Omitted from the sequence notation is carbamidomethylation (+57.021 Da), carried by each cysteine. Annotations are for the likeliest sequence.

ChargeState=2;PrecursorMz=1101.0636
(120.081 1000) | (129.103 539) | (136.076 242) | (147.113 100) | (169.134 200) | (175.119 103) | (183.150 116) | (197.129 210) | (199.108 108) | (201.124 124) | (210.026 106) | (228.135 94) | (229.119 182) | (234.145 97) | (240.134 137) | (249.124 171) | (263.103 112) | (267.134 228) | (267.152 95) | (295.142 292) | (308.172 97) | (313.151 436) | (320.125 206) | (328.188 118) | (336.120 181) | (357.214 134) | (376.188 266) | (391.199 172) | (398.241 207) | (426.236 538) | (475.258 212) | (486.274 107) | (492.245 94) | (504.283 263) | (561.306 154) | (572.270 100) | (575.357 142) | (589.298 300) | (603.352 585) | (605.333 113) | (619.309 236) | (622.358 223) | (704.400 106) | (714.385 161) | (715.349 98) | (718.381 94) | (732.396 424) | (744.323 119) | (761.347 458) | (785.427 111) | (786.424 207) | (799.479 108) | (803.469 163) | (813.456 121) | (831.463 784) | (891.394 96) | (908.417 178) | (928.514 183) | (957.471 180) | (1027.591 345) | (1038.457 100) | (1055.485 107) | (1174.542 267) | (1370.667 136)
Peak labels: 120.081 (imm. F), 831.463 (b7), 426.236 (PTNL internal), 313.151 (PTN internal), 732.396 (b6), 1027.591 (b9), 589.298 (PTNLY internal), 295.142 (PTN-18 internal), 1174.542 (y10), 376.188 (FDL internal), 504.283 (b4), 136.076 (imm. Y), 619.309 (b5), 267.134 (y2), 622.358 (PVPTNL internal), 475.258 (FDLV internal), 320.125 (GDF internal), 928.514 (b8), 229.119 (b2), 336.120 (YGD internal), 391.199 (KFD internal), 249.124 (y2-18), 803.469 (a7), 714.385 (b6-18), 1370.667 (y12), 357.214 (b3), 201.124 (a2), 813.456 (b7-18), 328.188 (DLV internal), 486.274 (b4-18), 704.400 (a6), 492.245 (TNLY internal)
Peptide call: VEKFDLVPVPTNLYGDFFT
Reliability: 0.99
Modified residues: none
Chemical formula: C106H153N21O30
Calculated mass: 2200.1092 Da
Error: +1.6 ppm
Matched intensity: 61%
Bond coverage: 9 of 18
Source protein: Gelsolin (GSN, P06396)
Position in protein: 73-91
Protein's organism: Homo sapiens
Observed mass: 2200.113 Da
Termini: one end was not made by the enzyme

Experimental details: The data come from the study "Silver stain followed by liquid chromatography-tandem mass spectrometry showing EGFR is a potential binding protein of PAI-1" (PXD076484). Taxon: Homo sapiens. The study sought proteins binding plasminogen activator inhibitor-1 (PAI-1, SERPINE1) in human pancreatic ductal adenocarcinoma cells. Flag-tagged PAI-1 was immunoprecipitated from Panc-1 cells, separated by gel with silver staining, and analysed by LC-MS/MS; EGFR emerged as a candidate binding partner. Sample details: strain: Panc-1; material: pancreatic ductal adenocarcinoma cells; treatment: pull-down with bait Flag-PAI-1; extract: anti-Flag immunoprecipitate. Enzyme: trypsin. MS/MS on Q Exactive Plus, fragmentation by HCD.